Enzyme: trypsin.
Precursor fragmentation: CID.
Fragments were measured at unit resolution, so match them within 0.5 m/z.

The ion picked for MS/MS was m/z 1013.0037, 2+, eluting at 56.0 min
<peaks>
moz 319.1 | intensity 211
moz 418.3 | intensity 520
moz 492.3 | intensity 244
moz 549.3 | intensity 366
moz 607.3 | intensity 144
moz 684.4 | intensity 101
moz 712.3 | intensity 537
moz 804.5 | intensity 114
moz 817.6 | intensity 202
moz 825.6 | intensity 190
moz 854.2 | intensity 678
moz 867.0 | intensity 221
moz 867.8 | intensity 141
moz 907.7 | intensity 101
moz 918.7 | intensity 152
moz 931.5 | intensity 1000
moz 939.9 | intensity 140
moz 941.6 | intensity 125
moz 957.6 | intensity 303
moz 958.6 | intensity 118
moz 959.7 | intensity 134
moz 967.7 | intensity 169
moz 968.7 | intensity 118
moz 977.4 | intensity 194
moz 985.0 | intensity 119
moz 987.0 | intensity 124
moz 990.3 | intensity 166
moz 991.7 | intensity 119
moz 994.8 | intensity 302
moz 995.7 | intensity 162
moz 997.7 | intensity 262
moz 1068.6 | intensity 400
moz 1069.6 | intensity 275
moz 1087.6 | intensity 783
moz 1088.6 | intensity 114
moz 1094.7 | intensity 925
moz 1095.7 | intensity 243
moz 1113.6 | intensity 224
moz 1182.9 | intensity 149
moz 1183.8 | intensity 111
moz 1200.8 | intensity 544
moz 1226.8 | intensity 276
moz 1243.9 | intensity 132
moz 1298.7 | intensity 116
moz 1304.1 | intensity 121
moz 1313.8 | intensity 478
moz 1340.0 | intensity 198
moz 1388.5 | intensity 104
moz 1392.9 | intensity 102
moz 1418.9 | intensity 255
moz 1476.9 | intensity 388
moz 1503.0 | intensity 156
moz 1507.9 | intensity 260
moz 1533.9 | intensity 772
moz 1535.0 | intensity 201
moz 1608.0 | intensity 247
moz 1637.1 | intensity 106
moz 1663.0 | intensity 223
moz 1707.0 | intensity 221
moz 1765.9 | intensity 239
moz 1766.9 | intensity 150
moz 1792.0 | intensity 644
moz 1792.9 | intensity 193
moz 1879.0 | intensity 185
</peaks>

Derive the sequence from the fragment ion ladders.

Precursor at m/z 1013.0037 and 2+, hence neutral mass 2023.993 Da.

y fragments, read from the C-terminus, starting with one water and one proton (19.018):
y(n) 492.3: +473.3 = a gap that this step does not resolve
y(n) 607.3: +115.0 = D
y(n) 931.5: +324.2 = a gap that this step does not resolve
y(n) 1087.6: +156.1 = R
y(n) 1200.8: +113.2 = L/I
y(n) 1313.8: +113.0 = L/I
y(n) 1476.9: +163.1 = Y
y(n) 1608.0: +131.1 = M
y(n) 1707.0: +99.0 = V
From the final y ion to the whole peptide (MH+): 318.0 = a gap that this step does not resolve

The b ions, taken from the N-terminus, build up from a proton (1.007):
b(n) 319.1: +318.1 = a gap that this step does not resolve
b(n) 418.3: +99.2 = V
b(n) 549.3: +131.0 = M
b(n) 712.3: +163.0 = Y
b(n) 825.6: +113.3 = L/I
b(n) 1094.7: +269.1 = possibly L/I + R
b(n) 1418.9: +324.2 = a gap that this step does not resolve
b(n) 1533.9: +115.0 = D
b(n) 1663.0: +129.1 = E
b(n) 1792.0: +129.0 = E
b(n) 1879.0: +87.0 = S
Remainder from the last b ion to MH+ minus water: 128.0 = K/Q

These steps get as far as (318.1 Da)VMYLLR(324.2 Da)DEES(K/Q), leaving the gaps open. I and L are not distinguished.

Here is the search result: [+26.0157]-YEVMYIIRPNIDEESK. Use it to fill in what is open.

318.1: [+26.0157]-YE, 318.122 by calculation
324.2: PNI, 324.180 by calculation
Whole peptide: calculated 2023.992 Da, measured 2023.993.

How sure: probable, 90%
Fragment ions:
931.5 → y8
1094.7 → b8
1087.6 → y9
1533.9 → b12
854.2 → y14(2+)
1792.0 → b14
1200.8 → y10
712.3 → b5
418.3 → b3
1313.8 → y11
1476.9 → y12
549.3 → b4
1418.9 → b11
1608.0 → y13
492.3 → y4
1095.7 → b8 13C
1663.0 → b13
1707.0 → y14
319.1 → b2
1535.0 → b12 13C
1792.9 → b14 13C
825.6 → b6
1879.0 → b15
918.7 → y15(2+)
607.3 → y5
804.5 → y13(2+)
1088.6 → y9 13C
684.4 → a5